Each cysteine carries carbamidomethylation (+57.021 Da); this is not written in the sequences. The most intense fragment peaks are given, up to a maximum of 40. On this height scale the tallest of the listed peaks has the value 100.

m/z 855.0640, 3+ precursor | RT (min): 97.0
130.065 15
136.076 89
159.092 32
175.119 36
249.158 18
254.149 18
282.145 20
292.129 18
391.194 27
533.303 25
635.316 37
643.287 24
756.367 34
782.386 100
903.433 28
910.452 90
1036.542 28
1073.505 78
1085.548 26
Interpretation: (-17.03)-QEAPPHIFSISDNAYQFMLTDR [90%]
Matched intensity: 79%; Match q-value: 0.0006
What each peak is: 782.386 [y6] | 910.452 [y7] | 136.076 [imm(Y)] | 1073.505 [y8] | 635.316 [y5] | 175.119 [y1] | 756.367 [b7] | 903.433 [b8] | 391.194 [y3] | 1085.548 [b10-H2O] | 643.287 [b6] | 292.129 [internal-YQ]

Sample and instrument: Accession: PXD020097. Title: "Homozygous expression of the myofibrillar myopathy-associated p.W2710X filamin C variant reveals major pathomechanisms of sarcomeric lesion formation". This sample is of Mus musculus origin. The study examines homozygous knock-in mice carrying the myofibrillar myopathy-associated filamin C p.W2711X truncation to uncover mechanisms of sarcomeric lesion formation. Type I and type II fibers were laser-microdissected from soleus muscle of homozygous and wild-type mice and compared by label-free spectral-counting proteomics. Recorded for this sample: material: soleus muscle fiber sarcoplasm, laser-microdissected; extract: tryptic digest. Proteins were digested with trypsin. The peptides were measured on Q Exactive.